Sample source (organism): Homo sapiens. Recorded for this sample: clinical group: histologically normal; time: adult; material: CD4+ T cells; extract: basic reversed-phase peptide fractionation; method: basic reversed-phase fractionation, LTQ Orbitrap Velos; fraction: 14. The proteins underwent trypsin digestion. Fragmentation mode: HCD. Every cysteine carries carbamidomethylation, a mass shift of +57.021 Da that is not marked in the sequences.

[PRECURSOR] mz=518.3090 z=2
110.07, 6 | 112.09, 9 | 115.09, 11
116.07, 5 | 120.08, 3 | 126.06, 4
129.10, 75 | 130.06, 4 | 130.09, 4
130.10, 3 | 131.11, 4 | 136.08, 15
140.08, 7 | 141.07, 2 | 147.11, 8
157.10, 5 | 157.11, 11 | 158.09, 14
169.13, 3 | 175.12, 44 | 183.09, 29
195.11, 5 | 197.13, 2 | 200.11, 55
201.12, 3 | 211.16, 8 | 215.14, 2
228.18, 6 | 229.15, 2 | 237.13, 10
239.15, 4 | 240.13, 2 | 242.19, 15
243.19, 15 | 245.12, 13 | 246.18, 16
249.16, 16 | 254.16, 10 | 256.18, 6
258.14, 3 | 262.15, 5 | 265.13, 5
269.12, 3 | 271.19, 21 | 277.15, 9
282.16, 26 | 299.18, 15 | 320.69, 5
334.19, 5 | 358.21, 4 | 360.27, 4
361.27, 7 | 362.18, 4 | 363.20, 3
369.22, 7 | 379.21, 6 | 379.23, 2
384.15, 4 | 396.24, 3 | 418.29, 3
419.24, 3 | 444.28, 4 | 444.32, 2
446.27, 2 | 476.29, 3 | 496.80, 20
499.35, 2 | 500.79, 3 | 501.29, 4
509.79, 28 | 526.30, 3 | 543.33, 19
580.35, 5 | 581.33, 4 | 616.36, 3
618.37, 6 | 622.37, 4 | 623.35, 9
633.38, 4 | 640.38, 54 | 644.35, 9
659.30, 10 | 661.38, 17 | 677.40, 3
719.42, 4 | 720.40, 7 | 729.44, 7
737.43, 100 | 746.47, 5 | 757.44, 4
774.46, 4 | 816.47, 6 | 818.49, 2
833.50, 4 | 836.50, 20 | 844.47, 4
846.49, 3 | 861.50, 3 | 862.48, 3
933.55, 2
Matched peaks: 175.12 = y1, 262.15 = y2, 446.27 = y4, 543.33 = y5, 640.38 = y6, 320.69 = y6^2, 737.43 = y7, 369.22 = y7^2, 836.50 = y8, 200.11 = b1, 299.18 = b2, 396.24 = b3, 661.38 = b6, 774.46 = b7, 861.50 = b8, 157.11 = y1-H2O, 158.09 = y1-NH3, 245.12 = y2-NH3, 358.21 = y3-NH3, 526.30 = y5-NH3, 622.37 = y6-H2O, 623.35 = y6-NH3, 719.42 = y7-H2O, 720.40 = y7-NH3, 818.49 = y8-H2O, 282.16 = b2-NH3, 379.21 = b3-NH3, 644.35 = b6-NH3, 757.44 = b7-NH3, 844.47 = b8-NH3, 271.19 = a2, 633.38 = a6, 746.47 = a7, 833.50 = a8, 509.79 = precursor-NH3^2, 169.13 = internal-VP-CO, 195.11 = internal-PP, 197.13 = internal-VP, 201.12 = internal-LS, 363.20 = internal-PPPA, 379.23 = internal-PPAL, 476.29 = internal-PPPAL, 112.09 = immonium R-NH3
Rank 1: [Carbamyl]-RVPPPALSR (0.99)
Monoisotopic mass: 1034.5985 Da | Mass error: +4.8 ppm | Organism: Homo sapiens | Measured neutral mass: 1034.603 Da | Residues whose order the peaks leave open: none